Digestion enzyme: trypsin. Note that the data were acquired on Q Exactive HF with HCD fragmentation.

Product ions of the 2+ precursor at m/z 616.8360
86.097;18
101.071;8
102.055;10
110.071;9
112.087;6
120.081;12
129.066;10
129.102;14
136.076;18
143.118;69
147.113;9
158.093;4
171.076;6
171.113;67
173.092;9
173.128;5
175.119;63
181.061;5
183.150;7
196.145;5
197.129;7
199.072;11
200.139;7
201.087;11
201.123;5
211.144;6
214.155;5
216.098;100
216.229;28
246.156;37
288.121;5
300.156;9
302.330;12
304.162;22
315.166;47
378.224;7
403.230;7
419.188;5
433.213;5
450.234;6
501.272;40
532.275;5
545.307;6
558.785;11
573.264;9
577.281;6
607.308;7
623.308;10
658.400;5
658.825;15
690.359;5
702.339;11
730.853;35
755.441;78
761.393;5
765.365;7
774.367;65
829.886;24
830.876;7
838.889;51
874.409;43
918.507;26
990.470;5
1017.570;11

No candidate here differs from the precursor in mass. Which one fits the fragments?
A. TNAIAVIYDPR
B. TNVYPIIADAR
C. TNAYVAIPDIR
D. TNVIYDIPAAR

Option B, TNVYPIIADAR.

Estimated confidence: very strong, 99%
Annotation:
- 175.119: y1
- 246.156: y2
- 545.307: y5
- 755.441: y7
- 378.224: y7++
- 918.507: y8
- 1017.570: y9
- 216.098: b2
- 315.166: b3
- 158.093: y1-NH3
- 199.072: b2-NH3
- 300.156: internal IAD
- 86.097: immonium L/I
- 112.087: immonium R-NH3
- 136.076: immonium Y